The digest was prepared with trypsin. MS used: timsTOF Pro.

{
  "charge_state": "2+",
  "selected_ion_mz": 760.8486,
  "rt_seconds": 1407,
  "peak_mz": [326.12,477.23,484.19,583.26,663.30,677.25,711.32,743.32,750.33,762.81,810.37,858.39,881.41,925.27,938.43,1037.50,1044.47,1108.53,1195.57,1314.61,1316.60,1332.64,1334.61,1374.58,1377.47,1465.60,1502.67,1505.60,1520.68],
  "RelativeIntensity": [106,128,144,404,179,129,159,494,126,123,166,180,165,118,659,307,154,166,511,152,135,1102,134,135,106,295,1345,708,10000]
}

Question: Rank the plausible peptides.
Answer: GMHSAVGAFWNTDK
Certainty: secure, 99%

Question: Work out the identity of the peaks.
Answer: 477.23 [y4] | 663.30 [y5] | 810.37 [y6] | 881.41 [y7] | 938.43 [y8] | 1037.50 [y9] | 1108.53 [y10] | 1195.57 [y11] | 1332.64 [y12] | 326.12 [b3] | 484.19 [b5] | 583.26 [b6] | 711.32 [b8] | 858.39 [b9] | 1044.47 [b10] | 1374.58 [b13] | 1314.61 [y12-H2O] | 1520.68 [parent]